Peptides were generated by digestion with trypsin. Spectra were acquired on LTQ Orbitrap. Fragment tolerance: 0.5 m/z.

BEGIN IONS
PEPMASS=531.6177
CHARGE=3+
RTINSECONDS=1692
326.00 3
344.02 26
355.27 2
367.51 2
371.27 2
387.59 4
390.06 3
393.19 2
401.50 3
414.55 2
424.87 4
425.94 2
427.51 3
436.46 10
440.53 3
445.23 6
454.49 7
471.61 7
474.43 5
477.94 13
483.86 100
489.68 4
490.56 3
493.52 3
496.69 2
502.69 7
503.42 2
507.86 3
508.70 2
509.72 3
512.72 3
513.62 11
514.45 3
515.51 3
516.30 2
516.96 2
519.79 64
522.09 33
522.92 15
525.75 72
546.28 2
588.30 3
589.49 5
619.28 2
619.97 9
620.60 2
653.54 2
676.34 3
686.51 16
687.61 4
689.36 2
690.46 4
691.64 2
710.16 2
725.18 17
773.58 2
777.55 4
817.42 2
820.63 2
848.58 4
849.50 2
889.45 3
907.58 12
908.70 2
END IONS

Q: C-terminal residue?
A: R, arginine.

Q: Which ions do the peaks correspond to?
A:
y14 3+: 483.86
prec-H2O 3+: 525.75
y6 2+: 344.02
y14 2+: 725.18
y6: 686.51
y14-H2O 3+: 477.94
b10: 907.58
y12 2+: 619.97
b10 2+: 454.49
y5: 589.49
y6 13C: 687.61
y3: 401.50
y10 2+: 507.86
b9: 820.63
b14 2+: 653.54
b10 13C: 908.70

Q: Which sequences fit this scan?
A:
  SGPISHGPSSPSTLLR (confidence 99%)

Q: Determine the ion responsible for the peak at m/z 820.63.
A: At m/z 820.63: b9, corresponding to the first 9 residues (SGPISHGPS), charge 1+.

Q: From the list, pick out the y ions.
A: y3, y5, y6, y10, y12 and y14.

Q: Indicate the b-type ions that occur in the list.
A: b9, b10 and b14.

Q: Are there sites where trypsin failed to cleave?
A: It has none.